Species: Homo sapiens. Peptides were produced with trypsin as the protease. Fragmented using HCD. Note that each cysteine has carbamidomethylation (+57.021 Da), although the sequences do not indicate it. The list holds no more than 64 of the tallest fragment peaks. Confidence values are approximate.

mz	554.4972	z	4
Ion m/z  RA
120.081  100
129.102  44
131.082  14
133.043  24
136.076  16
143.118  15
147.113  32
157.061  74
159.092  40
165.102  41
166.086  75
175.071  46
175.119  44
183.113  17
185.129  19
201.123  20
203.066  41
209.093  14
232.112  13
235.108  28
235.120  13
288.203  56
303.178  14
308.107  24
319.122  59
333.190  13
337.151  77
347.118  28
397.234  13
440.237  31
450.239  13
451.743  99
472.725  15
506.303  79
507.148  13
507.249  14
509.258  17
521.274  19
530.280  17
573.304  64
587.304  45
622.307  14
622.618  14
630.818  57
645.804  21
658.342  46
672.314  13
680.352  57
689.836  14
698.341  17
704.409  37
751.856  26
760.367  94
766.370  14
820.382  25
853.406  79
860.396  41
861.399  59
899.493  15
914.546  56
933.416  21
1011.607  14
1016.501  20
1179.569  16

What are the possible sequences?
1. SDFCWCVDKDGREVQGTR	99%

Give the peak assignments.
y1+ (175.119); y3+ (333.190); y8++ (451.743); y9++ (509.258); y10++ (573.304); y11++ (630.818); y12++ (680.352); y13++ (760.367); y13+++ (507.249); y14++ (853.406); y15++ (933.416); y15+++ (622.618); b2+ (203.066); y11-NH3++ (622.307); y13-NH3++ (751.856); a2+ (175.071); int CWC (507.148); imm F (120.081); imm C(cam) (133.043); imm W (159.092)

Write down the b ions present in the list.
b2.

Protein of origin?
Nidogen-2 (NID2, Q14112), residues 1058 to 1075.

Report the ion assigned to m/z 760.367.
At m/z 760.367 the ion is y13++, which denotes the last 13 residues (CVDKDGREVQGTR), charge 2+.